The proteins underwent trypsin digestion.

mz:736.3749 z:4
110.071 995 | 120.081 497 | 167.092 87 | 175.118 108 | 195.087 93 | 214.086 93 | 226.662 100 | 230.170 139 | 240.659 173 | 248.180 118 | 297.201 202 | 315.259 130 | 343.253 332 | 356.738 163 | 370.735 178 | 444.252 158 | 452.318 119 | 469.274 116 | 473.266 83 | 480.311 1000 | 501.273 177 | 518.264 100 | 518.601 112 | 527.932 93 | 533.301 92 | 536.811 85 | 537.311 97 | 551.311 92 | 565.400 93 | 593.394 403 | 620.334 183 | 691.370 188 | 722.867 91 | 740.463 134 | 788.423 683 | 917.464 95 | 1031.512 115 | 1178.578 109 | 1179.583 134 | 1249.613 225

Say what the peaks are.
175.118 = y1+ +R, 533.301 = y5+, 620.334 = y6+ +S, 691.370 = y7+ +A, 788.423 = y8+ +P, 917.464 = y9+ +E, 1031.512 = y10+ +N, 1178.578 = y11+ +F, 1249.613 = y12+ +A, 343.253 = b1+ +[+229.1629]-I, 480.311 = b2+ +H, 240.659 = b2++, 593.394 = b3+ +L, 297.201 = b3++, 740.463 = b4+ +F, 370.735 = b4++, 444.252 = b5++ +M[+15.9949], 501.273 = b7++ +GG, 315.259 = a1+, 452.318 = a2+, 565.400 = a3+, 167.092 = GH-CO internal, 195.087 = GH internal, 110.071 = immonium H, 120.081 = immonium F, 230.170 = whole tag, 1179.583 = y11+ M+1

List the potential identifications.
- [+229.1629]-IHLFM[+15.9949]GGVGNDGHIAFNEPASSLASR, probability 0.99

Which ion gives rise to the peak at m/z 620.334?
m/z 620.334 is assigned as y6+, that is, the last 6 residues (SSLASR), charge 1+.

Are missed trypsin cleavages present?
Zero.

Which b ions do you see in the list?
b1, b2, b3, b4, b5 and b7.